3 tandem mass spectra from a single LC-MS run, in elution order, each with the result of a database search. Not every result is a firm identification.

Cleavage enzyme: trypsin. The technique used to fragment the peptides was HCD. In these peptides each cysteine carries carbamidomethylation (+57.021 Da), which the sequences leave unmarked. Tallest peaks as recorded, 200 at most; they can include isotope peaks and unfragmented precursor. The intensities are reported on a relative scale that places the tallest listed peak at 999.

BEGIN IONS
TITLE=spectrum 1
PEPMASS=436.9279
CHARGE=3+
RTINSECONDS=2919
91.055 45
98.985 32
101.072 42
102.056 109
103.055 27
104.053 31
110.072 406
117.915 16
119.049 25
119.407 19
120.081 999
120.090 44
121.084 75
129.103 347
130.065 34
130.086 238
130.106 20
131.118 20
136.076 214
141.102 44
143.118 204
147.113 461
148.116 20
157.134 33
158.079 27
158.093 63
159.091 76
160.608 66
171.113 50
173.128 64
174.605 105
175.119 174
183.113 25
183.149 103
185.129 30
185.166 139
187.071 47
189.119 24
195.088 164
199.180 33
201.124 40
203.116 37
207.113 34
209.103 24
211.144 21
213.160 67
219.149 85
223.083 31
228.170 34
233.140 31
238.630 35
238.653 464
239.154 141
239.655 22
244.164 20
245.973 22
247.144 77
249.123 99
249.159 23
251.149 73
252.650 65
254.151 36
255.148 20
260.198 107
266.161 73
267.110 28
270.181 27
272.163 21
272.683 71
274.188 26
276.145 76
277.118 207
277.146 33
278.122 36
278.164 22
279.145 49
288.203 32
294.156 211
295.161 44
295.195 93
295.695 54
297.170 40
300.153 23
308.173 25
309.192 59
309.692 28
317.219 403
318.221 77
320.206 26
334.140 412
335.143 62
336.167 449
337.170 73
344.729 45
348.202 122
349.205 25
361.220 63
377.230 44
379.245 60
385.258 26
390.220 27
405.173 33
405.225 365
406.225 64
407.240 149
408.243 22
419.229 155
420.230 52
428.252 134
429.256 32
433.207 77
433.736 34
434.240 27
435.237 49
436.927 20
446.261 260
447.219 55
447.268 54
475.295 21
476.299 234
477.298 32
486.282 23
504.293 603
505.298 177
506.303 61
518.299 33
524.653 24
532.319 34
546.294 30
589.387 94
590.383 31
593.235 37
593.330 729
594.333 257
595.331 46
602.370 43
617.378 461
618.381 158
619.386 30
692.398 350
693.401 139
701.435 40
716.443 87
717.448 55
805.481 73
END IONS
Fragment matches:
y1+	147.113
y2+	260.198
y3+	317.219
y4+	446.261
y5+	593.330
y5++	297.170
y6+	692.398
y7+	805.481
b2+	211.144
b3+	348.202
b3++	174.605
b4+	405.225
b4++	203.116
b5+	504.293
b5++	252.650
b6+	617.378
b6++	309.192
b7+	716.443
y1-H2O+	129.103
y1-NH3+	130.086
y4-H2O+	428.252
b5-H2O+	486.282
a2+	183.149
a3+	320.206
a4+	377.230
a5+	476.299
precursor+++	436.927
internal-GI-CO	143.118
internal-GI	171.113
internal-VL-CO	185.166
internal-EG	187.071
internal-HG	195.088
internal-VL	213.160
internal-VF-CO	219.149
internal-VF	247.144
internal-FE-CO	249.123
internal-IH	251.149
internal-GVL	270.181
internal-FE	277.118
internal-HGV	294.156
internal-EGI	300.153
internal-IHG	308.173
internal-FEG	334.140
internal-IHGV	407.240
internal-VFEG	433.207
E immonium	102.056
H immonium	110.072
F immonium	120.081
F immonium 13C	121.084
y1-H2O+ 13C	130.106
y1+ 13C	148.116
internal-FE 13C	278.122
internal-HGV 13C	295.161
b6++ 13C	309.692
y3+ 13C	318.221
internal-FEG 13C	335.143
b3+ 13C	349.205
b4+ 13C	406.225
internal-IHGV 13C	408.243
y4-H2O+ 13C	429.256
y4+ 13C	447.268
a5+ 13C	477.298
b5+ 13C	505.298
b5+ 13C2	506.303
y5+ 13C	594.333
y5+ 13C2	595.331
b6+ 13C	618.381
b6+ 13C2	619.386
y6+ 13C	693.401
b7+ 13C	717.448
Best match: PIHGVLVFEGIK (confidence 99%)
Intensity explained: 71%; Bond coverage: 10 of 11

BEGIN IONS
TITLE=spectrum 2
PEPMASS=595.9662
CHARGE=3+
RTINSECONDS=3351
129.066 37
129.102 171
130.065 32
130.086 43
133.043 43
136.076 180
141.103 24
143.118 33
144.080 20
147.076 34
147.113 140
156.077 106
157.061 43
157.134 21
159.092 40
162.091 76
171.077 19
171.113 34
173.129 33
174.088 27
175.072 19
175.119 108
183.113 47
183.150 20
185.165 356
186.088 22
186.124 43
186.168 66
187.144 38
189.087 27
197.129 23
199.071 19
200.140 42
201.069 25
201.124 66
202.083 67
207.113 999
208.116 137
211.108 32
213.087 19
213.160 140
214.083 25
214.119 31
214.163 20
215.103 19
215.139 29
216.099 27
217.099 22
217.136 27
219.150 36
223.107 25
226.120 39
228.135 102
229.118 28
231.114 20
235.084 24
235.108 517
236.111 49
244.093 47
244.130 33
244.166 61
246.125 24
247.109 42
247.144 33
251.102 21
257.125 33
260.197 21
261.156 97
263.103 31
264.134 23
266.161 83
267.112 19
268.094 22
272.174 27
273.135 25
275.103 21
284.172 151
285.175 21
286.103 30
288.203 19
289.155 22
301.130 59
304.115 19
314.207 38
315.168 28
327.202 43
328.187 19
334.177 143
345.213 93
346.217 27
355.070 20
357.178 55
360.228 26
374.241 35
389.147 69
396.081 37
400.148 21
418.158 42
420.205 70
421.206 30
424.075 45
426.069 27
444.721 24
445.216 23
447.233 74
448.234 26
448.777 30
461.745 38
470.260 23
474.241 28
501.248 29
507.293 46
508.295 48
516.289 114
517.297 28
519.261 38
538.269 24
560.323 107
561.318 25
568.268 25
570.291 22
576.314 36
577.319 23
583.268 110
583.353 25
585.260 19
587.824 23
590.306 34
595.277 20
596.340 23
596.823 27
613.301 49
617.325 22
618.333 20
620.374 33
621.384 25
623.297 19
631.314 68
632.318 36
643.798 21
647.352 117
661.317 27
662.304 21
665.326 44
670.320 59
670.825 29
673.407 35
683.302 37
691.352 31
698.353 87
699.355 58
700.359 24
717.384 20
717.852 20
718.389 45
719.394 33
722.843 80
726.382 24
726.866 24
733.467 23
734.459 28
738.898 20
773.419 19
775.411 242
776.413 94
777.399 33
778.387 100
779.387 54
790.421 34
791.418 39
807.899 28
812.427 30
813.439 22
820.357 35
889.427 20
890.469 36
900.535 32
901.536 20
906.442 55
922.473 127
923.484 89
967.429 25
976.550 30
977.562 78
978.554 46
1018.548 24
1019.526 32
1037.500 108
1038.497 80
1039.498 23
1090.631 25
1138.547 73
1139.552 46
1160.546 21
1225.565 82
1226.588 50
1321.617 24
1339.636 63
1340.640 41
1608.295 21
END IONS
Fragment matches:
y1+	147.113
y2+	284.172
y3+	447.233
y4+	560.323
y5+	647.352
y6+	718.389
y7+	775.411
y8+	922.473
y8++	461.745
y9+	1037.500
y9++	519.261
y10+	1138.547
y11+	1225.565
y11++	613.301
y12++	670.320
y13++	726.866
b2+	235.108
b3+	334.177
b12+	1226.588
b13+	1339.636
y1-H2O+	129.102
y1-NH3+	130.086
y2-H2O+	266.161
y5-H2O++	315.168
y12-H2O+	1321.617
y12-H2O++	661.317
y13-H2O++	717.852
b2-H2O+	217.099
b6-NH3+	631.314
a2+	207.113
internal-GA	129.066
internal-ST-H2O	171.077
internal-SL-CO	173.129
internal-NS-CO	174.088
internal-SL-H2O	183.113
internal-VI-CO	185.165
internal-ST	189.087
internal-IN-CO	200.140
internal-SL	201.124
internal-NS	202.083
internal-VI	213.160
internal-GAS	216.099
internal-FV-CO	219.150
internal-IN	228.135
internal-FV	247.144
internal-DF	263.103
internal-YH-CO	273.135
internal-STD-H2O	286.103
internal-YH	301.130
internal-STD	304.115
internal-VIN	327.202
internal-FVI	360.228
internal-NSTD	418.158
internal-SLYH	501.248
Y immonium	136.076
internal-VI-CO 13C	186.168
a2+ 13C	208.116
internal-VI 13C	214.163
b2+ 13C	236.111
y2+ 13C	285.175
y3+ 13C	448.234
b6-NH3+ 13C	632.318
y12++ 13C	670.825
y6+ 13C	719.394
y7+ 13C	776.413
y8+ 13C	923.484
y9+ 13C	1038.497
y9+ 13C2	1039.498
y10+ 13C	1139.552
b13+ 13C	1340.640
Best match: SFVINSTDFGASLYHK (confidence 99%)
Intensity explained: 57%; Bond coverage: 14 of 15

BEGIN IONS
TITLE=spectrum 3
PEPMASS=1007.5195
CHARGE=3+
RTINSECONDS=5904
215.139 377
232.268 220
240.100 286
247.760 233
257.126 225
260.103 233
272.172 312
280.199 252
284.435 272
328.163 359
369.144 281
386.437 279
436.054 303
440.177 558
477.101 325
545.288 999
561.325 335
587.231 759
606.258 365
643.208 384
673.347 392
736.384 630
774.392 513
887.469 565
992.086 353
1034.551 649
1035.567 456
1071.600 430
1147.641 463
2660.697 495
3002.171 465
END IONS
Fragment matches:
y4+	545.288
y5+	673.347
y6+	774.392
y7+	887.469
y9+	1071.600
Best match: ATDSNLDSVSLAYQQILELALTQPCLR isolated at M+1 (confidence 50%); else ATDSN(deam)LDSVSLAYQQILELALTQPCLR (confidence 5%); else other (confidence 45%)
The extra dalton could be deamidation or an isotope peak.